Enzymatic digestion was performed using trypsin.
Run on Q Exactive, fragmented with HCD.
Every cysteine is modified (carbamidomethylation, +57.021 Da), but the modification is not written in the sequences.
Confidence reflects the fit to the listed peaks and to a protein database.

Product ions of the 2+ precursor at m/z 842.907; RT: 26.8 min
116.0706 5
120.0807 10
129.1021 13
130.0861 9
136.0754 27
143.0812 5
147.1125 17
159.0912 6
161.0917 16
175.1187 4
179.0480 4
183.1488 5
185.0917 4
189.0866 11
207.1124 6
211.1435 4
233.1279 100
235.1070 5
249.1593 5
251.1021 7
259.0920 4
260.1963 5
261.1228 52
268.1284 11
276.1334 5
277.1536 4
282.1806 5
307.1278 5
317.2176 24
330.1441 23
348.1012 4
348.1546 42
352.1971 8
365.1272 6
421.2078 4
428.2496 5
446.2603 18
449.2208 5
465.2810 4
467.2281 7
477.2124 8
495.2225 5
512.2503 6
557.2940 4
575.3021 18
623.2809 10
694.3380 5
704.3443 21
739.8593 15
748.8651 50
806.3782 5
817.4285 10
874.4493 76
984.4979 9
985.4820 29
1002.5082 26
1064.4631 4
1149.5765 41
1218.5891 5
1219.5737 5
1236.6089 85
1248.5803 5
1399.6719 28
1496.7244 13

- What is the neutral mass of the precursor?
  1683.799 Da, i.e. (m/z − 1.00728) × 2.

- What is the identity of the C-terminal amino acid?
  The residue is lysine (K).

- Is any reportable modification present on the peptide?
  No.

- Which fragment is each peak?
  immonium F	120.0807
y1-H2O	129.1021
y1-NH3	130.0861
immonium Y	136.0754
y1	147.1125
a2	161.0917
int SP	185.0917
b2	189.0866
int SF-CO	207.1124
int PY-CO	233.1279
int SF	235.1070
int YS	251.1021
int EE	259.0920
y2	260.1963
int PY	261.1228
b3-H2O	268.1284
int FQ	276.1334
y3	317.2176
int SPY-H2O	330.1441
int SPY	348.1546
y4-H2O	428.2496
y4	446.2603
int PYSF	495.2225
y5-H2O	557.2940
y5	575.3021
int PYSFQ	623.2809
y6	704.3443
y13-H2O^2+	739.8593
y13^2+	748.8651
y7	817.4285
y8	874.4493
y9-H2O	984.4979
y9-NH3	985.4820
y9	1002.5082
y10	1149.5765
y11-H2O	1218.5891
y11-NH3	1219.5737
y11	1236.6089
y12	1399.6719
y13	1496.7244

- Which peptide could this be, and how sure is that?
  #1 TSPYSFQGLEEEGLK (secure)

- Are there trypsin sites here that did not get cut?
  No site was missed.

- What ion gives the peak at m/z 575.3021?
  It is y5 at m/z 575.3021: the last 5 residues (EEGLK), charge 1+.